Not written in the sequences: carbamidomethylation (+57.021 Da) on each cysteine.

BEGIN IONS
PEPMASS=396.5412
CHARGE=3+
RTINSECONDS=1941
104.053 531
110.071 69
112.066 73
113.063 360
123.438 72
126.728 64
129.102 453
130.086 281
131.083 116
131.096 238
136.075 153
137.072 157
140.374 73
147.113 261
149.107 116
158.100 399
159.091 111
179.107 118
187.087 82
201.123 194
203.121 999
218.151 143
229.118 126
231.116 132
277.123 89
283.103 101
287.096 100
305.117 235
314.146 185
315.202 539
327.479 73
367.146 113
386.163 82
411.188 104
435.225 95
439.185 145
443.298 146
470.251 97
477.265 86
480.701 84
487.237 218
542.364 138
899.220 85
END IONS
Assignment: MVEGNDVKPAK
Conf.: 0.99
PTMs: none; Molecular formula: C50H86N14O17S; Intensity explained: 52%; Backbone bonds with an ion: 6 of 10; Protein match: Uncharacterized protein (LOC112276417, A9SPH7); Position in protein: 353-363; Protein's organism: Physcomitrium patens
Assigned peaks:
147.113  y1
218.151  y2
315.202  y3
443.298  y4
542.364  y5
231.116  b2
129.102  y1-H2O
130.086  y1-NH3
201.123  y2-NH3
470.251  y9-H2O²⁺
203.121  a2
229.118  int. VE
287.096  int. GND
104.053  imm. M

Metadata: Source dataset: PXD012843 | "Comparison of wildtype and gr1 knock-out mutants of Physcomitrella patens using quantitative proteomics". Taxonomy: Physcomitrium patens. Experimental condition: material: protonema; treatment: low light; mixed genotypes: wild type background (plastid roGFP2 sensor line) and gr1 knockout. Digestion enzyme: trypsin. These are HCD spectra acquired on Q Exactive.